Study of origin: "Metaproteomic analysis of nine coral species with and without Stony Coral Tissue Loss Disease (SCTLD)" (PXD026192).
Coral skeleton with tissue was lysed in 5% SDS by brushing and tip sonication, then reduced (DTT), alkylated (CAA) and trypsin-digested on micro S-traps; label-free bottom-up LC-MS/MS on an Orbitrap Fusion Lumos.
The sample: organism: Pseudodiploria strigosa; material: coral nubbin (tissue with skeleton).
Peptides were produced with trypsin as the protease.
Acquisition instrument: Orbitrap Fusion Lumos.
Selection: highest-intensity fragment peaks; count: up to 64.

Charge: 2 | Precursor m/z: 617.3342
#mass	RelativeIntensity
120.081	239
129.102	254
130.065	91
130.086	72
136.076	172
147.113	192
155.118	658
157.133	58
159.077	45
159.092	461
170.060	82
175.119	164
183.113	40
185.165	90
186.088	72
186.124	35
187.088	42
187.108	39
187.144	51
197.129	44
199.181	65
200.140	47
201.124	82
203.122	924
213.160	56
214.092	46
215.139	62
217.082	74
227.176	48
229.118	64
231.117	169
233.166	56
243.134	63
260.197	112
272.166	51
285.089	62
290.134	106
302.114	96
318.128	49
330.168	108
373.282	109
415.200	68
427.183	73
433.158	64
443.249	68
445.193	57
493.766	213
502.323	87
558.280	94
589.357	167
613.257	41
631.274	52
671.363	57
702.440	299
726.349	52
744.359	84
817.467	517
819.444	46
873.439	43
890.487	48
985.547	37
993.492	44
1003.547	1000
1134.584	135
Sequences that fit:
1) VMWDLSELLK - near certain
Molecular formula: C57H92N12O16S
Error: +5.1 ppm
Backbone bonds with an ion: 9 of 9
Observed mass: 1232.654 Da
Order taken from the database: none
Fragment assignments: y(1) (147.113), y(2) (260.197), y(3) (373.282), y(4) (502.323), y(5) (589.357), y(6) (702.440), y(7) (817.467), y(8) (1003.547), y(9) (1134.584), b(2) (231.117), y(1)-H2O (129.102), y(1)-NH3 (130.086), y(8)-NH3^2 (493.766), a(2) (203.122), internal-LS-H2O (183.113), internal-LL-CO (199.181), internal-LS (201.124), internal-EL-CO (215.139), internal-SE (217.082), internal-LL (227.176), internal-DL (229.118), internal-EL (243.134), internal-MW-CO (290.134), internal-WD (302.114), internal-MW (318.128), internal-LSE (330.168), internal-WDL (415.200), internal-MWD (433.158), internal-LSEL (443.249), internal-DLSE (445.193), imm(W) (159.092)